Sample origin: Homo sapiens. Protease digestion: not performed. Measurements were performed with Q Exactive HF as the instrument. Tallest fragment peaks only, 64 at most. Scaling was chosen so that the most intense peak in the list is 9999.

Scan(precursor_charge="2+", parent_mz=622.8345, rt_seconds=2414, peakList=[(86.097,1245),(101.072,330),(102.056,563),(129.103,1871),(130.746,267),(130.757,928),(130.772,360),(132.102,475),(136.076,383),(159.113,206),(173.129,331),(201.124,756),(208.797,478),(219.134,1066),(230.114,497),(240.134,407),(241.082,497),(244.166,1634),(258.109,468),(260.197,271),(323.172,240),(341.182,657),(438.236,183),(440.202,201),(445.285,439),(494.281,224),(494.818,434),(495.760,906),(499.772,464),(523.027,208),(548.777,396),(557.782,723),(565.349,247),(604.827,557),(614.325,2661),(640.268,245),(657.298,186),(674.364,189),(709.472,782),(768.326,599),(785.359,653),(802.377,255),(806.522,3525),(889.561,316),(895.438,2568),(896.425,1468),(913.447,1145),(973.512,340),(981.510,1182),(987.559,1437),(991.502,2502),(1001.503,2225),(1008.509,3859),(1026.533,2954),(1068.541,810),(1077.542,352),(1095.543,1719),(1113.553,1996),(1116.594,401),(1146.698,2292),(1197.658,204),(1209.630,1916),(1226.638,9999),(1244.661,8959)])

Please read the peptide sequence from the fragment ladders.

Charge 2+ and m/z 622.8345 put the neutral mass of the precursor at 1243.654 Da.

y series | from C-terminus | start H2O + H+ (19.018):
y1 132.102: +113.084 = L/I
y2 219.134: +87.032 = S
y? 987.559: +768.425 = an unassigned stretch
y? 1116.594: +129.035 = E
MH+ exceeds the last y ion by 128.07, corresponding to Q

The b series is read from the N-terminus and starts from a proton (1.007):
b2 258.109: +257.102 = possibly A + W, or E + Q (order not shown)
b? 657.298: +399.189 = an unassigned stretch
b? 785.359: +128.061 = Q
b? 913.447: +128.088 = K
b? 1026.533: +113.086 = L/I
b? 1113.553: +87.020 = S
Step from the final b ion to the whole peptide (MH+ - H2O): 113.10 = L/I

Reading, N- to C-terminus: QE<gap 399.189>QKLSL (unresolved stretches are given as masses). Each L may be isoleucine.

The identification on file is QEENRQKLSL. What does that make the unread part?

399.189: ENR, 399.187 by calculation
Total: 1243.652 Da calculated, 1243.654 Da from the precursor.

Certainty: 0.99
Fragment assignments: 86.097 immonium L/I; 101.072 a1; 102.056 immonium E; 132.102 y1; 201.124 y2-H2O; 219.134 y2; 230.114 a2; 241.082 b2-NH3; 258.109 b2; 494.281 y8 2+; 548.777 b9-NH3 2+; 614.325 prec-NH3 2+; 640.268 b5-NH3; 657.298 b5; 768.326 b6-NH3; 785.359 b6; 895.438 b7-H2O; 896.425 b7-NH3; 913.447 b7; 987.559 y8; 1008.509 b8-H2O; 1026.533 b8; 1095.543 b9-H2O; 1113.553 b9; 1116.594 y9; 1244.661 prec